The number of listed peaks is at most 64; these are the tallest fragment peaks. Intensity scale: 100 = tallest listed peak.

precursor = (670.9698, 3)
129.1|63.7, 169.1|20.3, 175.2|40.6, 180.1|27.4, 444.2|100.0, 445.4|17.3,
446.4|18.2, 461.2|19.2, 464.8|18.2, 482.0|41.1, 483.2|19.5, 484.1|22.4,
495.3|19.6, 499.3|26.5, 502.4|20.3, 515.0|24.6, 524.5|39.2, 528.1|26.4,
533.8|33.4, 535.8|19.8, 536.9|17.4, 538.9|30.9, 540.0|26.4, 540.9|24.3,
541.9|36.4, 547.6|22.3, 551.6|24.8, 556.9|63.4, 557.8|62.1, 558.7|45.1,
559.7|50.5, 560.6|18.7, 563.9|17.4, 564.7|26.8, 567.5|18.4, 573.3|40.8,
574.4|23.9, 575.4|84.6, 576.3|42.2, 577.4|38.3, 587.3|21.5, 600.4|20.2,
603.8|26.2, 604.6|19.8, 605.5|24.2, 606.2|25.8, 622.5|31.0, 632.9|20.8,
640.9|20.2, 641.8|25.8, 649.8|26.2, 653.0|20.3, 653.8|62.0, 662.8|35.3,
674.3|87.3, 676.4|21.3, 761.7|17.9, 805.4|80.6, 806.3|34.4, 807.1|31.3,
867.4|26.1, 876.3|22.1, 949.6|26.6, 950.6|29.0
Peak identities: 175.2 is y_1; 444.2 is y_4; 674.3 is y_6; 805.4 is y_7; 949.6 is y_16^2+; 603.8 is b_10^2+; 575.4 is y_10^2+ or y_5; 445.4 is y_4 13C; 806.3 is y_7 13C
Assignment: IM[+15.9949]NDKDEESKMVMPGDR (confidence 0.98)
Modifications: oxidation on M2; Elemental formula: C80H135N23O31S3; Mass error: +1.0 ppm; Precursor neutral mass: 2009.888 Da; Stretches of unproven order: M2-K10, V12-M13, P14-D16

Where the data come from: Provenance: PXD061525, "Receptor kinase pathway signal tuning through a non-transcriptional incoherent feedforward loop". The sample was obtained from Arabidopsis thaliana. Conditions of this sample: treatment: CLE45 peptide; material: seedlings; dose: 20 nM; time: 2 h treatment; extract: anti-GFP immunoprecipitate, MAKR5 gel band 60-100 kDa. The peptides result from digestion with trypsin. The mass spectrometer was Orbitrap Fusion. Fragment m/z values are accurate only to about 0.5.